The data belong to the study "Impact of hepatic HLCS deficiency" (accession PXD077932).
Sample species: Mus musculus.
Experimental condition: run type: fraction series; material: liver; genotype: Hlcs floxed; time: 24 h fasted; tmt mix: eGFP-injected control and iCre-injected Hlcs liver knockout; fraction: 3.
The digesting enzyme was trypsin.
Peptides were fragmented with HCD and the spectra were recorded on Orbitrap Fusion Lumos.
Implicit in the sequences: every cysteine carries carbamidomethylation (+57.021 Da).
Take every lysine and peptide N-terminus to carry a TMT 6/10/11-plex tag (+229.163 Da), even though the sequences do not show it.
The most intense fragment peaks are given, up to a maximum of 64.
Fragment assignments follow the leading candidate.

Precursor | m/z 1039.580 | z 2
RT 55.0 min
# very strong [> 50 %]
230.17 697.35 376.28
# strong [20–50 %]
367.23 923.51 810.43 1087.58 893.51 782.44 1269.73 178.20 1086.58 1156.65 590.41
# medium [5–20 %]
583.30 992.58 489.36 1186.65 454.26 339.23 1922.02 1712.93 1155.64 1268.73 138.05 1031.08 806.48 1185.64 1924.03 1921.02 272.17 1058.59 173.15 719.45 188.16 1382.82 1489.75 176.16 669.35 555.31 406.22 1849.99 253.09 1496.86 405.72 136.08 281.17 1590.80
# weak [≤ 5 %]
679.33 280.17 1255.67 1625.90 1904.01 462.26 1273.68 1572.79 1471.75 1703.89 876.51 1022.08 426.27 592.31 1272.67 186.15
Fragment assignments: y1 +K at 376.28 | y2 +I at 489.36 | y3 +T at 590.41 | y4 +E at 719.45 | y5 +S at 806.48 | y6 +S at 893.51 | y7 +V at 992.58 | y8 +Y at 1155.64 | y9 +L at 1268.73 | b1 +H at 367.23 | b2 +S at 454.26 | b3 +E at 583.30 | b4 +N at 697.35 | b5 +I at 810.43 | b6 +L at 923.51 | b7 +Y at 1086.58 | b8 +V at 1185.64 | b9 +S at 1272.67 | b12-NH3 at 1572.79 | a1 at 339.23 | a2 at 426.27 | a3 at 555.31 | a4 at 669.35 | a5 at 782.44 | a7 at 1058.59 | parent-NH3++ at 1031.08 | immonium Y at 136.08 | intact tag at 230.17 | b7 isotope at 1087.58 | b8 isotope at 1186.65 | b9 isotope at 1273.68
Peptide: HSENILYVSSETIK
Probability: 99%
PTMs: only the fixed ones
Formula: C87[13C]8H154N20[15N]2O29
Explained intensity: 71%
Cleavages seen: 13 of 13
Organism: Mus musculus
Neutral mass: 2077.145 Da